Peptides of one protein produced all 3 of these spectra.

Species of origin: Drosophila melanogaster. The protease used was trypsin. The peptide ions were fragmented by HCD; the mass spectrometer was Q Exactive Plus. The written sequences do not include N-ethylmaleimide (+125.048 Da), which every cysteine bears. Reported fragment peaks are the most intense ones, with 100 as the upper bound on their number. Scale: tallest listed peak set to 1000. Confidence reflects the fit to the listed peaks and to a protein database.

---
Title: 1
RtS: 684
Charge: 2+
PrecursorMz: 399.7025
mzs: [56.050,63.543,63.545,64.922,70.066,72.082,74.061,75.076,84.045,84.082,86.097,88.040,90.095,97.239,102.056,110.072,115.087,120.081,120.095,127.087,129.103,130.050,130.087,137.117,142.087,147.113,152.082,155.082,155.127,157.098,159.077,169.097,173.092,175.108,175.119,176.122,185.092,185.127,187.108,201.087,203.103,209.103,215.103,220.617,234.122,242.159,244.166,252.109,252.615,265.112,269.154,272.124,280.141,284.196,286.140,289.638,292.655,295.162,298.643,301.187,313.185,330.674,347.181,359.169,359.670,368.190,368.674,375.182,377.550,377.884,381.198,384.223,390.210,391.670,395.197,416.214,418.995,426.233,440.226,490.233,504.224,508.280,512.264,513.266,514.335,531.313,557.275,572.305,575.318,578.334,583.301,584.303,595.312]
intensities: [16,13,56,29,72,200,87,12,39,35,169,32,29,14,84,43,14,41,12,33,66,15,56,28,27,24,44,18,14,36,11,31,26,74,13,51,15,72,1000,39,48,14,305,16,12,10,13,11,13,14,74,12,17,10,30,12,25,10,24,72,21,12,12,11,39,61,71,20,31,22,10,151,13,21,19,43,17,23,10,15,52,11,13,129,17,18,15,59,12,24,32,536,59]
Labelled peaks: 185.127 [y1+]; 313.185 [y2+]; 384.223 [y3+]; 513.266 [y4+]; 584.303 [y5+]; 292.655 [y5++]; 215.103 [b2+]; 286.140 [b3+]; 88.040 [a1+]; 187.108 [a2+]; 173.092 [internal AE-CO]; 201.087 [internal AE]; 272.124 [internal AEA]; 72.082 [V immonium]; 84.045 [E-H2O immonium]; 102.056 [E immonium]
Match: DVAEAQR(+10) - 0.95

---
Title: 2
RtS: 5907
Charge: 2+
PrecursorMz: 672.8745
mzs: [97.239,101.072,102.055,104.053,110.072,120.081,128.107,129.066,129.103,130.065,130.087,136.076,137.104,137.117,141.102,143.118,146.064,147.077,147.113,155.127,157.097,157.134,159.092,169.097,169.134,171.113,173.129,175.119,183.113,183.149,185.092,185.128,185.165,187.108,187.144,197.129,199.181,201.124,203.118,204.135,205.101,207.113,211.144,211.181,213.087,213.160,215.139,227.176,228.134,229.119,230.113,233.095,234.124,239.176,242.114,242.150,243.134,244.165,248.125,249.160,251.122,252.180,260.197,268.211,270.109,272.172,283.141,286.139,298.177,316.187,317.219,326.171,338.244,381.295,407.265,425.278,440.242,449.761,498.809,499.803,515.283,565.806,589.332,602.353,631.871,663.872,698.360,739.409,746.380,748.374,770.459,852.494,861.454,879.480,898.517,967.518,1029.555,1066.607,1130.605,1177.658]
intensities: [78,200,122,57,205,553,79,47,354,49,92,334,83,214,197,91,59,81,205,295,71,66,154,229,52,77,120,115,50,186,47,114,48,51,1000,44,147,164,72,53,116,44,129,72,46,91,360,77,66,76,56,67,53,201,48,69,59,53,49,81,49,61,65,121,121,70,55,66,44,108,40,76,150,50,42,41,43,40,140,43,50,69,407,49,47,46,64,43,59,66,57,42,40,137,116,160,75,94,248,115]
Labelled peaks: 155.127 [y1+]; 268.211 [y2+]; 381.295 [y3+]; 770.459 [y6+]; 898.517 [y7+]; 449.761 [y7++]; 1029.555 [y8+]; 515.283 [y8++]; 1130.605 [y9+]; 565.806 [y9++]; 215.139 [b2+]; 316.187 [b3+]; 137.117 [y1-H2O+]; 1066.607 [y9-CH4SO+]; 197.129 [b2-H2O+]; 298.177 [b3-H2O+]; 187.144 [a2+]; 663.872 [precursor-H2O++]; 101.072 [Q immonium]; 102.055 [E immonium]; 104.053 [M immonium]
Match: TITMQM(ox)ELLLK(+8) - 0.99

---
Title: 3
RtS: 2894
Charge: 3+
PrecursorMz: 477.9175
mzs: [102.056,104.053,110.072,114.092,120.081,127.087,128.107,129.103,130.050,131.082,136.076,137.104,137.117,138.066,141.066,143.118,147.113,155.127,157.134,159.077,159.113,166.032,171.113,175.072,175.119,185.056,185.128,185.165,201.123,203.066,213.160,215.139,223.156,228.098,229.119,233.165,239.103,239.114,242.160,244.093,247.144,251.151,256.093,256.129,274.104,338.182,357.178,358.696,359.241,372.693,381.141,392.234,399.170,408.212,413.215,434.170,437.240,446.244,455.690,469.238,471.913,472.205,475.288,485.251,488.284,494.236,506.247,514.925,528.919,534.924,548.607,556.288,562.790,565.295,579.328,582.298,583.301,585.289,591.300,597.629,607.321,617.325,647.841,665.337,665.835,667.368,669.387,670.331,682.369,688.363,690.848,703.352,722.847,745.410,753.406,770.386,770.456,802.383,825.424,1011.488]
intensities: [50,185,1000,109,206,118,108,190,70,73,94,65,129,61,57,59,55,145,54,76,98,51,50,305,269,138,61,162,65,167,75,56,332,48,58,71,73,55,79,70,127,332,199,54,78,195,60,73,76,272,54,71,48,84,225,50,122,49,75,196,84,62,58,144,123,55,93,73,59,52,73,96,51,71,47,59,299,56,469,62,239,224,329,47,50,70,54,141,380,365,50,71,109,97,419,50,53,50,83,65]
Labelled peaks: 175.119 [y1+]; 359.241 [y3+]; 488.284 [y4+]; 617.325 [y5+]; 688.363 [y6+]; 825.424 [y7+]; 413.215 [y7++]; 1011.488 [y9+]; 506.247 [y9++]; 562.790 [y10++]; 591.300 [y11++]; 647.841 [y12++]; 251.151 [b2+]; 607.321 [b6+]; 372.693 [b7++]; 408.212 [b8++]; 582.298 [y11-H2O++]; 223.156 [a2+]; 579.328 [a6+]; 471.913 [precursor-H2O+++]; 357.178 [internal GLGE]; 102.056 [E immonium]; 110.072 [H immonium]
Match: HLGLGEHAEQ(deam)ALR - 0.99

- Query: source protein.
  Programmed cell death protein 4 (Pdcd4, Q9VY91).

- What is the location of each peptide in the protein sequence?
  HLGLGEHAEQALR (321-333), TITMQMELLLK (362-372), DVAEAQR (379-385).

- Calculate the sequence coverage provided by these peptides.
  6% (31 of 509 residues).